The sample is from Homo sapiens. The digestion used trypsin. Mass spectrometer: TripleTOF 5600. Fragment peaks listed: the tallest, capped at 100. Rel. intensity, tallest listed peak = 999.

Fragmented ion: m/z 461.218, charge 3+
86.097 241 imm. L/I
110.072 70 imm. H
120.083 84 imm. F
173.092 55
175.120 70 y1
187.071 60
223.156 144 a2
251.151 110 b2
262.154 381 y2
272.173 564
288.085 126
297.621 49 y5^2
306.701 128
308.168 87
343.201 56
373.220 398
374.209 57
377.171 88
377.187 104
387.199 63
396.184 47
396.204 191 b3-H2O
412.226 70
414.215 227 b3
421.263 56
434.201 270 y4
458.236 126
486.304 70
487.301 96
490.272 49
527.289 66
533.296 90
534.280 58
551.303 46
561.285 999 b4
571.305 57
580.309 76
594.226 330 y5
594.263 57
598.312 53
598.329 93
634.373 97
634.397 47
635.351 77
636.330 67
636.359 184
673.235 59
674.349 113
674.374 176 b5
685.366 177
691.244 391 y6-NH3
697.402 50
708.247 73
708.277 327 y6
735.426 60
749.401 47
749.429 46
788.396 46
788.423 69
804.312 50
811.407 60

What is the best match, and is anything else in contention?
HIYFINC(+57.02)GDSR
Conf.: probable, 90%

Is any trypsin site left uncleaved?
No missed cleavages.

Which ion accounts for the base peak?
Ion: b4. m/z: 561.285. Corresponds to the first 4 residues (HIYF), charge 1+.